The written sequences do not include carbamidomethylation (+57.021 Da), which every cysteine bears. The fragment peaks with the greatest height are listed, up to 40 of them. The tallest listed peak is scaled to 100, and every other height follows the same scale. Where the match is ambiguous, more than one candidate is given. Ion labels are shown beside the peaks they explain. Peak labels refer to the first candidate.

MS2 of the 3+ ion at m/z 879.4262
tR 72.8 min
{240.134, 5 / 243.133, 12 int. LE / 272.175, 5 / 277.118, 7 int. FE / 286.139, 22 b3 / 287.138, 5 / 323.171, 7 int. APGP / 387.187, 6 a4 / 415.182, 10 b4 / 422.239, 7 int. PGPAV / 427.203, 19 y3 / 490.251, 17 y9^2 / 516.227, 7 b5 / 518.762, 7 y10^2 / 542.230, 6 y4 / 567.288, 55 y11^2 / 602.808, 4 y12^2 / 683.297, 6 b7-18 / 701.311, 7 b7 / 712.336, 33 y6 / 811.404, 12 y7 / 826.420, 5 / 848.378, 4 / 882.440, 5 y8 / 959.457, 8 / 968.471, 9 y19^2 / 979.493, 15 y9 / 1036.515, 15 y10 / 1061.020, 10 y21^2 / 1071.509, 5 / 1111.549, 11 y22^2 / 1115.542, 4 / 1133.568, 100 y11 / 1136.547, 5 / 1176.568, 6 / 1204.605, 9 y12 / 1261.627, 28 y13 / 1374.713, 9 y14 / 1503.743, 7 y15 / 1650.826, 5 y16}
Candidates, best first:
1. GDLETGQGEVFELGAPGPAVGLDHDR (prob. 0.99)
Modifications: none | Formula: C113H174N32O41 | Error: +2.0 ppm | Share of listed intensity explained: 90% | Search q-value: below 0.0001 | From protein: Superoxide dismutase (Esi_0056_0049, D8LPY1) | Position in protein: 58-83 | Measured neutral mass: 2635.257 Da

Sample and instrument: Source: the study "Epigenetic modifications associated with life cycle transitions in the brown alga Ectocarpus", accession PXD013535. Source species: Ectocarpus siliculosus. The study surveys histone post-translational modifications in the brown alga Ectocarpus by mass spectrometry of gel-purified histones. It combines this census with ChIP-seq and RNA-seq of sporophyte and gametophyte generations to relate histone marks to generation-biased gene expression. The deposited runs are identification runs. Sample conditions: strain: Ec32; material: histones from isolated nuclei; extract: acid-extracted histones, SDS-PAGE gel band, protease digest. Protease for the digest: trypsin. Peptides were fragmented with HCD and the spectra were recorded on Q Exactive HF-X.